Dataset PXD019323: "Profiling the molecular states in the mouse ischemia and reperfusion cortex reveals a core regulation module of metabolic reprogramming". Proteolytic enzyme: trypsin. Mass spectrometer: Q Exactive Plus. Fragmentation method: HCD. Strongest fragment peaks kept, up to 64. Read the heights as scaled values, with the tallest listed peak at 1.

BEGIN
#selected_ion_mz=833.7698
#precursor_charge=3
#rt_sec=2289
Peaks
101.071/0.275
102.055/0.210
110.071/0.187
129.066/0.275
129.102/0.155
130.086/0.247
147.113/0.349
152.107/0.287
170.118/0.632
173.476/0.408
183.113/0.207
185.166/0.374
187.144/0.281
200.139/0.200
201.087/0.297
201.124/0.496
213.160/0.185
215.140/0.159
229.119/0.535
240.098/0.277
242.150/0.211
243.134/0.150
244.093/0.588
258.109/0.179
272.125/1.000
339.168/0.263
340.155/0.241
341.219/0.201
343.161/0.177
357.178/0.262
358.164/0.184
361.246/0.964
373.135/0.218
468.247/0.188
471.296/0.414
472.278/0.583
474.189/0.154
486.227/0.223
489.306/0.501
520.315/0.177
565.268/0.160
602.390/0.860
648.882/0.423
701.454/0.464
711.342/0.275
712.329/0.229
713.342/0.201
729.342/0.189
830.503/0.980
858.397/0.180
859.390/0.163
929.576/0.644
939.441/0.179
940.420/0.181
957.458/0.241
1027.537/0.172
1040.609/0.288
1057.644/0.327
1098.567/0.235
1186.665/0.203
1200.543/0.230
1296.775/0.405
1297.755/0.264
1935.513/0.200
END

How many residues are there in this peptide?
It contains 22 residues.

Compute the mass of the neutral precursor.
Neutral mass: 2498.288 Da; formula: (m/z − 1.00728) × 3.

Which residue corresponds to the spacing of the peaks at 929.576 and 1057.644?
Gap: 128.068 | Match: glutamine (Q) | Residue mass: 128.059

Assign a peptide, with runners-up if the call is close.
* EAALTNEEVGADLEQVEVLQK[hydroxyisobutyryl]K	probable, 90%

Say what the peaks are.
[(101.071, "Q immonium"), (102.055, "a1"), (129.066, "GA internal"), (129.102, "y1-H2O"), (130.086, "y1-NH3"), (147.113, "y1"), (185.166, "VL-CO internal"), (187.144, "LT-CO internal"), (201.087, "b2"), (201.124, "EV-CO internal"), (213.160, "VL internal"), (215.140, "LT internal"), (229.119, "EV internal"), (240.098, "EQ-H2O internal"), (242.150, "LQ internal"), (243.134, "LE internal"), (244.093, "NE internal"), (258.109, "EQ internal"), (272.125, "b3"), (339.168, "EQV-H2O internal"), (341.219, "VLQ internal"), (343.161, "VGAD internal"), (357.178, "EQV internal"), (358.164, "EEV internal"), (361.246, "y2"), (373.135, "NEE internal"), (468.247, "b5-H2O"), (471.296, "y3-H2O"), (472.278, "y3-NH3"), (489.306, "y3"), (520.315, "y8-H2O++"), (602.390, "y4"), (701.454, "y5"), (711.342, "b7-H2O"), (729.342, "b7"), (830.503, "y6"), (858.397, "b8"), (929.576, "y7"), (939.441, "b9-H2O"), (940.420, "b9-NH3"), (957.458, "b9"), (1040.609, "y8-NH3"), (1057.644, "y8"), (1186.665, "y9"), (1200.543, "b12")]

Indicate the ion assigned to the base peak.
The signal at m/z 272.125 is annotated b3: the first 3 residues (EAA), charge 1+.

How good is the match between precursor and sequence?
Calculated m/z 833.7657 implies an error of +5.0 ppm.

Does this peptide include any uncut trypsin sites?
No.

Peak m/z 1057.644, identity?
mz=1057.644; ion=y8; description=the last 8 residues (QVEVLQKK), charge 1+